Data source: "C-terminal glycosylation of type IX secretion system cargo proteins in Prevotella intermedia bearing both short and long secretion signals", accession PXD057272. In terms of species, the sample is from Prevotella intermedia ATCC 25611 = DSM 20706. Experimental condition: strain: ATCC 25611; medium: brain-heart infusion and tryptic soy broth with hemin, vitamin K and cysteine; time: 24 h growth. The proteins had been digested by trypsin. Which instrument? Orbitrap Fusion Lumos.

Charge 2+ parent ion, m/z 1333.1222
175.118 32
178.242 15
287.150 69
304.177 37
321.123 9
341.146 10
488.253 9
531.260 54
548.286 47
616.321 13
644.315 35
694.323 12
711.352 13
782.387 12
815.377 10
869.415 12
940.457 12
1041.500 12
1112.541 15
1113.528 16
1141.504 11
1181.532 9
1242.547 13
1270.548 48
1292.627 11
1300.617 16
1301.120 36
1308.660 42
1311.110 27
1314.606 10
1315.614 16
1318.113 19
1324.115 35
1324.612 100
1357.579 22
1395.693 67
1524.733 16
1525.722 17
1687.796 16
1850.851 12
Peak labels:
y1	175.118
b2-NH3	287.150
b2	304.177
y2-NH3	321.123
internal PNE	341.146
y4-NH3	531.260
y4	548.286
a5	616.321
b5	644.315
y5-NH3	694.323
y5	711.352
y6	782.387
b7	815.377
y7	869.415
y8	940.457
y9	1041.500
y10	1112.541
b9	1141.504
y21^2+	1181.532
a10	1242.547
b10	1270.548
y12	1308.660
prec-H2O^2+	1324.115
prec-NH3^2+	1324.612
b11	1357.579
y13	1395.693
y14	1524.733
y15	1687.796
y16	1850.851
Rank 1: FRPNEGNYYESPVATASAYPLM[+31.9898]R (prob. 90%)
Chemical formula: C118H173N31O38S | Calculated monoisotopic mass: 2664.2279 Da | Mass error: +0.7 ppm | Intensity explained: 81% | Cleavages seen: 15 of 22 | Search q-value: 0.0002 | Source protein: RagB/SusD family nutrient uptake outer membrane protein (CUB97_06185, A0A2M8M9H4) | Residues: 389-411 | Organism: Prevotella intermedia | Neutral mass: 2664.230 Da